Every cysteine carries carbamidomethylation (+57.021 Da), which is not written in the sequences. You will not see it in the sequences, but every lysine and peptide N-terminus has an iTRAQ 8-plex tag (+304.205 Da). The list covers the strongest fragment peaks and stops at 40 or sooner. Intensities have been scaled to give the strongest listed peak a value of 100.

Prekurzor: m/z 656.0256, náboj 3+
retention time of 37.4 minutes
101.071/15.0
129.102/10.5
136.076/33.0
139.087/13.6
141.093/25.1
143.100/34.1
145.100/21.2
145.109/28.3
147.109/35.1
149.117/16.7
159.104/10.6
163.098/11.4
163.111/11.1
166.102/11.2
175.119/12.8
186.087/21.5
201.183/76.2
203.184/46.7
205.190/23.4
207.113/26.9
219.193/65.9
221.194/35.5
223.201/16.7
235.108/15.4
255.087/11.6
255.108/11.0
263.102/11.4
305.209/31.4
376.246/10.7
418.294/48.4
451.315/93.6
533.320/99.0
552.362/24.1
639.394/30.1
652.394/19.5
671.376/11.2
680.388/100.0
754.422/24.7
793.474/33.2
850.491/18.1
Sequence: LDFIGQSFDSTK (high, 99%)
Formula: C75[13C]14H140N20[15N]2O27
Cleavages seen: 9 of 11
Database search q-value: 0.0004
Source protein: Uncharacterized protein (MAE_45800, B0JUF4)
Position in protein: 219-230
Taxon: Microcystis aeruginosa
Order taken from the database: Q6-F8
Matched peaks: 101.071 = immonium Q; 186.087 = GQ internal; 207.113 = SF-28 internal; 235.108 = SF internal; 263.102 = DF internal; 305.209 = tag ion; 418.294 = b(1); 451.315 = y(1); 533.320 = b(2); 552.362 = y(2); 639.394 = y(3); 652.394 = a(3); 680.388 = b(3); 754.422 = y(4); 793.474 = b(4); 850.491 = b(5)

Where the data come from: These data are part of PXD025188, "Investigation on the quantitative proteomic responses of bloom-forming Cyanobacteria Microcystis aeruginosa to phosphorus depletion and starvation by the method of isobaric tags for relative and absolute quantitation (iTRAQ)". Taxonomy: Microcystis aeruginosa. The sample: strain: FACHB-905; material: cells; medium: BG-11 with varied phosphorus; time: 7 days; mixed conditions: phosphorus 5.4 mg/L (2 replicates), 0.054 mg/L (3 replicates), 0 mg/L (3 replicates); fraction: SCX fraction 5. Enzyme: trypsin. Spectra were acquired by HCD fragmentation; the instrument was Q Exactive HF.